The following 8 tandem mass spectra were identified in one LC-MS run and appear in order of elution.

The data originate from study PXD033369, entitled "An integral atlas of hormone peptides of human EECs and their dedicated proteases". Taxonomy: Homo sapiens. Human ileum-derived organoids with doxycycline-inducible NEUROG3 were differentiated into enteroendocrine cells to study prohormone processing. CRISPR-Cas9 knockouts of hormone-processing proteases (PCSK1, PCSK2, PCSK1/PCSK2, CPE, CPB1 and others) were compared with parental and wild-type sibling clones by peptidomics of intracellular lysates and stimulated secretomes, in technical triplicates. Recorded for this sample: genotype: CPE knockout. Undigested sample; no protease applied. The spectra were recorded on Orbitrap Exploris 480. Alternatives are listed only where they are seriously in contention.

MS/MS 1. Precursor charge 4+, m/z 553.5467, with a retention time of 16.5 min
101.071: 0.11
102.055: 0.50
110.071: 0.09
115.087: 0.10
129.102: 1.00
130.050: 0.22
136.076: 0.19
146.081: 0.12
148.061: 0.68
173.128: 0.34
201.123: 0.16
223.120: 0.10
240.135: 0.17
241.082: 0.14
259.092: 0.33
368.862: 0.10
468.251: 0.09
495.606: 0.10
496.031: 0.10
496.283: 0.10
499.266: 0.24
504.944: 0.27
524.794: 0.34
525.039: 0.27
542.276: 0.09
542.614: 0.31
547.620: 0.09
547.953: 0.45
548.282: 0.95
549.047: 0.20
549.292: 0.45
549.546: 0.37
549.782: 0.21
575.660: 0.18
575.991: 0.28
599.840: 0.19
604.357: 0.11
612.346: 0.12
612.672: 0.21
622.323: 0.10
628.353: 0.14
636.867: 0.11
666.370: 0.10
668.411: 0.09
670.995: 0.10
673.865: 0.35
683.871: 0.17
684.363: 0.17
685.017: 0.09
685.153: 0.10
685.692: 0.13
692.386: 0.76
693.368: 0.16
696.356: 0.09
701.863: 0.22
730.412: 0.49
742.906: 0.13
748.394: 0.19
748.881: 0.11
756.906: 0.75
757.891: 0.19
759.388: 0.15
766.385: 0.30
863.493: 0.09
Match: DDKQPYEKKAAKLKEKYE - 0.90
Molecular formula: C99H159N25O32; Theoretical neutral mass: 2210.1583 Da; Residues the ladder does not order: K3-Q4, P5-E7, K9-K12, K14-Y17
What each peak is: {"y1": 148.061, "E immonium": 102.055, "p-17^4+": 549.292, "p-17^4+ 13C": 549.546, "y17^4+": 524.794, "y14^3+ 13C": 575.991, "y1-18": 130.050, "b12^2+": 701.863, "p-18^4+": 549.047, "Y immonium": 136.076, "y14^3+": 575.660, "y10^2+": 604.357, "Q immonium": 101.071, "y8-17^2+": 496.283, "y16^4+": 496.031, "b12^3+": 468.251, "y11^2+": 668.411, "y5": 696.356}

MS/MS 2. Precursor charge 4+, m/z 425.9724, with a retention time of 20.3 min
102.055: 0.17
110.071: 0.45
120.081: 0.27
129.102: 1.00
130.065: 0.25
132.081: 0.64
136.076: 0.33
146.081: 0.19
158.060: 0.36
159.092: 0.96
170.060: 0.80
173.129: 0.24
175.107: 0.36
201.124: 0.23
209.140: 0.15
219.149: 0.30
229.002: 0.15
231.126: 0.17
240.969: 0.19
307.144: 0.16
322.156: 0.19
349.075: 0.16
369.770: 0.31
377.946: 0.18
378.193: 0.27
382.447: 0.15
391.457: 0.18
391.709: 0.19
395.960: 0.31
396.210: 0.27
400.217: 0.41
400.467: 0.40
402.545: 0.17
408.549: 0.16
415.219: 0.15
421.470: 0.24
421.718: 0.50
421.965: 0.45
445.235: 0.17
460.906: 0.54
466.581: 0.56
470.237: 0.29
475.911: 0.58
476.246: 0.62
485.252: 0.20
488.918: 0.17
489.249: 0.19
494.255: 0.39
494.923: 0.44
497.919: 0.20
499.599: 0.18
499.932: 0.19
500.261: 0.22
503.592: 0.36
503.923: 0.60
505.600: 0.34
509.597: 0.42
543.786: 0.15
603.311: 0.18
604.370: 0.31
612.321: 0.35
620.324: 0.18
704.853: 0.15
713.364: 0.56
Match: WYKHVASPRYHTVG - 0.99
Molecular formula: C80H113N23O19; Theoretical neutral mass: 1699.8583 Da; Residues the ladder does not order: Y2-K3, A6-S7, R9-H11, V13-G14
What each peak is: {"W immonium": 159.092, "b8-18^2+": 476.246, "b11^3+": 475.911, "b11^2+": 713.364, "p-17^4+": 421.718, "H immonium": 110.071, "p-17^4+ 13C": 421.965, "b12^3+": 509.597, "y9^2+": 494.255, "y2": 175.107, "y11^2+": 612.321, "y13^3+": 505.600, "Y immonium": 136.076, "p-18^4+": 421.470, "b8^2+": 485.252, "a2": 322.156, "y11-18^2+": 603.311, "y11^3+": 408.549, "y10^2+": 543.786, "y7^2+": 415.219, "b11-17^2+": 704.853}

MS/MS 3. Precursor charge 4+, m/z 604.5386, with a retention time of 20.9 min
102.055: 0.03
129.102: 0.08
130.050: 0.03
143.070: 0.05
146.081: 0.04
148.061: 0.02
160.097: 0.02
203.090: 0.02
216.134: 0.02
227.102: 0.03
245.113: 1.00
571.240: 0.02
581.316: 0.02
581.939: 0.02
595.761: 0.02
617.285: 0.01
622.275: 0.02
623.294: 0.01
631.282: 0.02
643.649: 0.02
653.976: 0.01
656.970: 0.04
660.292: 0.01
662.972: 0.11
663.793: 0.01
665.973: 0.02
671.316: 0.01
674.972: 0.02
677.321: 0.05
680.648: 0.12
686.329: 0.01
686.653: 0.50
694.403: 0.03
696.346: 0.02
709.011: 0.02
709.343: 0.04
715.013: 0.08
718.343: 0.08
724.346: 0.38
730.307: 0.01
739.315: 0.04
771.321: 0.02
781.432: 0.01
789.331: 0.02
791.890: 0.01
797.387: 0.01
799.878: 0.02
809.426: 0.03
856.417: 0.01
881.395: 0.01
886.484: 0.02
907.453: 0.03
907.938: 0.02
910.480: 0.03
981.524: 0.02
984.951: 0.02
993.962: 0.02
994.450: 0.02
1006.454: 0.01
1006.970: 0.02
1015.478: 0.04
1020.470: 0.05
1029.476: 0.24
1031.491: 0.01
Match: EDSKEAEKSGEATDGARPQALPE - 0.90
Molecular formula: C98H159N29O42; Theoretical neutral mass: 2414.1197 Da; Residues the ladder does not order: E1-A6, K8-E11, T13-D14, G15-R17, P18-Q19
What each peak is: {"y2": 245.113, "b20^3+": 686.653, "b21^3+": 724.346, "b20^2+": 1029.476, "b19^3+": 662.972, "b20-18^2+": 1020.470, "b14^2+": 739.315, "y2-18": 227.102, "y1-18": 130.050, "a1": 102.055, "y1": 148.061, "b19^2+": 993.962, "b11^2+": 595.761, "b12^2+": 631.282, "int(SK)": 216.134, "b12-18^2+": 622.275, "b7": 789.331, "b5-18": 571.240, "b19-18^2+": 984.951, "b7-18": 771.321, "b17^2+": 881.395, "b6": 660.292, "b14-18^2+": 730.307}

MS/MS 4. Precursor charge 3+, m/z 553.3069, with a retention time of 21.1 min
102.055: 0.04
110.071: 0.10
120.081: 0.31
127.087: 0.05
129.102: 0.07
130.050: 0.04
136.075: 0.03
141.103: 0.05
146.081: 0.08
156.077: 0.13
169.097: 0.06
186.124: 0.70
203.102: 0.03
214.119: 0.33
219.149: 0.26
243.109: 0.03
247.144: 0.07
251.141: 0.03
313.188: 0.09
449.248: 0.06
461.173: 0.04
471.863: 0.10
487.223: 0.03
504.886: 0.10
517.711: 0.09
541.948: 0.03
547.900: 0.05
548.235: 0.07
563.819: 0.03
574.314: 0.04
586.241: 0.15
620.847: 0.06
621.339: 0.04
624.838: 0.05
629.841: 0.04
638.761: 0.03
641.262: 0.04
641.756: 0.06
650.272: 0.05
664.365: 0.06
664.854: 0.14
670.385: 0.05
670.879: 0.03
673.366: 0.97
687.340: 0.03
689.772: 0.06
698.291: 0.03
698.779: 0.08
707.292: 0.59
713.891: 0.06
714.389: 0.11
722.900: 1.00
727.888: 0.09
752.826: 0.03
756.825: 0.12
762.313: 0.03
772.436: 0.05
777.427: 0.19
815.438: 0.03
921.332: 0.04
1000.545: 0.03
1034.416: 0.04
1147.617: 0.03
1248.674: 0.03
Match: NVVPTFGKKKGPNANS - 0.99
Molecular formula: C73H120N22O22; Theoretical neutral mass: 1656.8948 Da; Residues the ladder does not order: G7-K8, K10-S16
What each peak is: {"y14^2+": 722.900, "y13^2+": 673.366, "a2": 186.124, "b2": 214.119, "F immonium": 120.081, "y13-17^2+": 664.854, "y14-17^2+": 714.389, "b3": 313.188, "y13-18^2+": 664.365, "y14-18^2+": 713.891, "y13^3+": 449.248, "y12^2+": 624.838, "y15^2+": 772.436, "y11^2+": 574.314, "y8": 815.438, "y10": 1000.545, "y12": 1248.674, "y7": 687.340, "y11": 1147.617}

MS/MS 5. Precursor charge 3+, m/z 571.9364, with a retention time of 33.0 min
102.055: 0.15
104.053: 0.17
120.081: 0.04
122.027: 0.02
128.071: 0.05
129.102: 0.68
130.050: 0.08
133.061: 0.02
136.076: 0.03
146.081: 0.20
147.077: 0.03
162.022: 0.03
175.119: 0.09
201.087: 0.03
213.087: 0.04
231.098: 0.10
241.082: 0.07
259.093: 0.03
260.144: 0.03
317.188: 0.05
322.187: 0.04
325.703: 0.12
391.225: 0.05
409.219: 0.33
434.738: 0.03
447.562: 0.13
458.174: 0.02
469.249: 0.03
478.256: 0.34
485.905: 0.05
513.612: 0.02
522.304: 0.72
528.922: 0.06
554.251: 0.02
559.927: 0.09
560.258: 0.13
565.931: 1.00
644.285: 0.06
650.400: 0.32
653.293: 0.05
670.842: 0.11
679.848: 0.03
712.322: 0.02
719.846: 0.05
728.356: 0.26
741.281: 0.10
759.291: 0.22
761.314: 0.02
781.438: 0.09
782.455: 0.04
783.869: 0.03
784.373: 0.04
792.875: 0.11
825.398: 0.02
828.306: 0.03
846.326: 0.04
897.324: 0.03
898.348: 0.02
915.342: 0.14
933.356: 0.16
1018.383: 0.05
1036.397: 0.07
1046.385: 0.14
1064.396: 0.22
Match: EEDNRDSSMKLSFR - 0.99
Molecular formula: C69H112N22O27S; Theoretical neutral mass: 1712.7788 Da; Residues the ladder does not order: N4-D6
What each peak is: {"p-18^3+": 565.931, "y4": 522.304, "y8^2+": 478.256, "y3": 409.219, "y5": 650.400, "y12^2+": 728.356, "b9": 1064.396, "b6": 759.291, "M immonium": 104.053, "b8": 933.356, "a1": 102.055, "b9-18": 1046.385, "b8-18": 915.342, "y11^3+": 447.562, "y5^2+": 325.703, "y11^2+": 670.842, "y13^2+": 792.875, "a2": 231.098, "b6-18": 741.281, "y1": 175.119, "y6": 781.438, "b2-18": 241.082, "a9": 1036.397, "y13^3+": 528.922, "b11-18^2+": 644.285, "y12-17^2+": 719.846, "b11^2+": 653.293, "y12^3+": 485.905, "y5-17^2+": 317.188, "y6^2+": 391.225, "F immonium": 120.081, "b7": 846.326, "y2": 322.187, "y13-18^2+ 13C": 784.373, "y7^2+": 434.738, "b2": 259.093, "b7-18": 828.306, "int(MK)": 260.144, "y8-18^2+": 469.249, "y13-18^2+": 783.869, "b8-18^2+": 458.174}

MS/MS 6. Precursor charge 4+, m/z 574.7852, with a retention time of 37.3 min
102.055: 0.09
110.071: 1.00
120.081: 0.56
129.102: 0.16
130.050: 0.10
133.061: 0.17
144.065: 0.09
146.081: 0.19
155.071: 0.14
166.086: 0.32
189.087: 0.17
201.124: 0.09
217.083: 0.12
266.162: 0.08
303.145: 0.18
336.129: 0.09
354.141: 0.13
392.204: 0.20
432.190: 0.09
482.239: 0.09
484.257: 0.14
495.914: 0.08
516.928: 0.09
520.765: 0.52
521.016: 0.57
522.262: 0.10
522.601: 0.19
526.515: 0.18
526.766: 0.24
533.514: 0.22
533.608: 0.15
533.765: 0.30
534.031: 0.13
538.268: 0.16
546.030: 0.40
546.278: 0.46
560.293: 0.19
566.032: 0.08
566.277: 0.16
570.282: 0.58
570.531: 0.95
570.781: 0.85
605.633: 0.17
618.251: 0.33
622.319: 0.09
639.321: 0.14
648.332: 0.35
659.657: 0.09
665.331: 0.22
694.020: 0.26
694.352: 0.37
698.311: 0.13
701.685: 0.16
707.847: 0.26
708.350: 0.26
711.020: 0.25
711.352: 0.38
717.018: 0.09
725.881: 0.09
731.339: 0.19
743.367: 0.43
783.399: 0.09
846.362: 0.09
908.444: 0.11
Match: DTHKSEIAHRFKDLGEEHF - 0.99
Molecular formula: C101H150N30O32; Theoretical neutral mass: 2295.1032 Da; Residues the ladder does not order: S5-E6, R10-K12, G15-E16
What each peak is: {"H immonium": 110.071, "p-17^4+": 570.531, "p-17^4+ 13C": 570.781, "p-18^4+": 570.282, "y17^4+ 13C": 521.016, "F immonium": 120.081, "y17^4+": 520.765, "y18^4+ 13C": 546.278, "y12^2+": 743.367, "y18^4+": 546.030, "b18^3+ 13C": 711.352, "y17^3+ 13C": 694.352, "y16^3+": 648.332, "y5": 618.251, "y1": 166.086, "y11^2+ 13C": 708.350, "y17^3+": 694.020, "y11^2+": 707.847, "b18^3+": 711.020, "b17^3+": 665.331, "b13^3+": 522.601, "y6": 731.339, "b14^3+": 560.293, "y2": 303.145, "a2": 189.087, "y15^3+": 605.633, "y13^3+": 533.608, "b12^3+": 484.257, "y10^2+": 639.321, "b3": 354.141, "b6": 698.311, "b2": 217.083, "y7": 846.362, "E immonium": 102.055, "b4": 482.239, "b12^2+": 725.881, "y3": 432.190, "b3-18": 336.129, "b16^3+": 622.319, "b13^2+": 783.399, "y12^3+": 495.914, "int(HK)": 266.162}

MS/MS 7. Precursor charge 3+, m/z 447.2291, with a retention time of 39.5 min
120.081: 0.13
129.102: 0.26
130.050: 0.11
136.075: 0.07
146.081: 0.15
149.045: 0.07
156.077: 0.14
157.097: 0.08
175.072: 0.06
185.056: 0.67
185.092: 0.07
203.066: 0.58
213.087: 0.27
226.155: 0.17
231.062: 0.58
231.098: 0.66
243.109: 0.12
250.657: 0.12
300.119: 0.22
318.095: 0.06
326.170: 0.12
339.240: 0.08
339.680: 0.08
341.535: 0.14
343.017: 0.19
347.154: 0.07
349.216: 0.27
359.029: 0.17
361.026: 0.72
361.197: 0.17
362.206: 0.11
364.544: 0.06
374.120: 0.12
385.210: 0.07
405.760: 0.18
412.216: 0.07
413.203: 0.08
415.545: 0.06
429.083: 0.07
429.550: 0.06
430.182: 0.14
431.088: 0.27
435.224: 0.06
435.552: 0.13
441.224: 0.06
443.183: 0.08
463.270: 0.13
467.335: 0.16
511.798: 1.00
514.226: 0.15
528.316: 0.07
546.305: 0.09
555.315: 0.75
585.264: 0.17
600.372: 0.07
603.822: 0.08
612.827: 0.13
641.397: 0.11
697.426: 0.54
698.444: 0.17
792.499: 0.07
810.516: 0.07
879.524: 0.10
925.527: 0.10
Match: DDSPDLPKLKPD - 0.99
Molecular formula: C58H94N14O22; Theoretical neutral mass: 1338.6667 Da; Residues the ladder does not order: K8-K10
What each peak is: {"y9^2+": 511.798, "y10^2+": 555.315, "y2": 231.098, "b2": 231.062, "a2": 203.066, "y6": 697.426, "y6^2+": 349.216, "y2-18": 213.087, "int(DSP)": 300.119, "y7^2+": 405.760, "int(PK)": 226.155, "int(PKLK)": 467.335, "y9^3+": 341.535, "y11^2+": 612.827, "y8^2+": 463.270, "int(PDL)": 326.170, "y8": 925.527, "y10-18^2+": 546.305, "int(SPDL)": 413.203, "int(LPK)": 339.240, "b11^2+": 603.822, "int(SP-28)": 157.097, "y7-18": 792.499, "y7": 810.516, "int(SP)": 185.092, "y5": 600.372, "p-18^3+": 441.224, "b3": 318.095}

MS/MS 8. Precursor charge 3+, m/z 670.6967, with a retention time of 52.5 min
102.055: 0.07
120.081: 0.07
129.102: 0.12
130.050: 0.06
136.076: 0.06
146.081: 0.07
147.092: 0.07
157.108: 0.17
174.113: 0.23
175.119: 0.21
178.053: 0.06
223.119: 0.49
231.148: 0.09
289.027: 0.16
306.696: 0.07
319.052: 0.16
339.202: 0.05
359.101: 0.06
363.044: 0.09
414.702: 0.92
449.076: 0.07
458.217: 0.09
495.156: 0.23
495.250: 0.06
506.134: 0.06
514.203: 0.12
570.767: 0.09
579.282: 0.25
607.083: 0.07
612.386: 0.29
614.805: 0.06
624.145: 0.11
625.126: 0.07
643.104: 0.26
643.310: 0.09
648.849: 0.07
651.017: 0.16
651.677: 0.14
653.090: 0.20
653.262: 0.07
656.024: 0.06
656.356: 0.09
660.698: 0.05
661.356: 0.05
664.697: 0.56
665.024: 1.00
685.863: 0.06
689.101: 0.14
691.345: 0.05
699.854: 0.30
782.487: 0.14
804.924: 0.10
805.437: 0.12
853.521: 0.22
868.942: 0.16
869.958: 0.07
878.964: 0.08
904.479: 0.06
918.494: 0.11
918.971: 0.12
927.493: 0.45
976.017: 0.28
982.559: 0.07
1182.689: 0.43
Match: RPSSREDSLEAGLPLQVR - 0.99
Molecular formula: C84H144N28O29; Theoretical neutral mass: 2009.0654 Da; Residues the ladder does not order: S3-D7, P14-L15
What each peak is: {"p-17^3+": 665.024, "b7^2+": 414.702, "p-18^3+": 664.697, "y17^2+": 927.493, "y11": 1182.689, "b13^2+": 699.854, "y5": 612.386, "b10^2+": 579.282, "y8": 853.521, "y1": 175.119, "y1-18": 157.108, "b16^2+": 868.942, "y7": 782.487, "y17-17^2+": 918.971, "b17^2+": 918.494, "b15^2+": 804.924, "b12^2+": 643.310, "b10-17^2+": 570.767, "b8^2+": 458.217, "y16^2+": 878.964, "E immonium": 102.055, "y16-18^2+": 869.958, "y5^2+": 306.696, "y9": 982.559, "b11^2+": 614.805, "int(PLQ)": 339.202, "b13-17^2+": 691.345}